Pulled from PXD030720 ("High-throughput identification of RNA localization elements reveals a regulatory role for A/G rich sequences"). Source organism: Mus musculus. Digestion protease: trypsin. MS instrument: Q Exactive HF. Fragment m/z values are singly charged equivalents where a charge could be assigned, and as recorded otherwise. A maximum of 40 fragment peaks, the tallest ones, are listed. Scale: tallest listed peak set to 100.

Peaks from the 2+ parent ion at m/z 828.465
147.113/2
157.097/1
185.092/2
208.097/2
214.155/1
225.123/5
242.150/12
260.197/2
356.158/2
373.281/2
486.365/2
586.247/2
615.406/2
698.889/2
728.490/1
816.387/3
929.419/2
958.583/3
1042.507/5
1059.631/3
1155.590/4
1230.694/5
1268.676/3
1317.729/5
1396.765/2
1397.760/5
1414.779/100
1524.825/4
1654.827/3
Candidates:
1. IQPSGNTETLELLIK [very high, 99%]
Calculated monoisotopic mass: 1654.9142 Da | Order not fixed by the main ion series: I1-Q2, G5-N6, E8-T9
Ions assigned:
- 147.113: y1+
- 157.097: int(PS-CO)
- 185.092: int(PS)
- 214.155: a2+
- 225.123: b2-NH3+
- 242.150: b2+
- 260.197: y2+
- 356.158: int(PSGN)
- 373.281: y3+
- 486.365: y4+
- 586.247: int(PSGNTE)
- 615.406: y5+
- 698.889: y13-H2O++
- 728.490: y6+
- 958.583: y8+
- 1059.631: y9+
- 1230.694: y11+
- 1317.729: y12+
- 1396.765: y13-H2O+
- 1397.760: y13-NH3+
- 1414.779: y13+
- 1524.825: y14-H2O+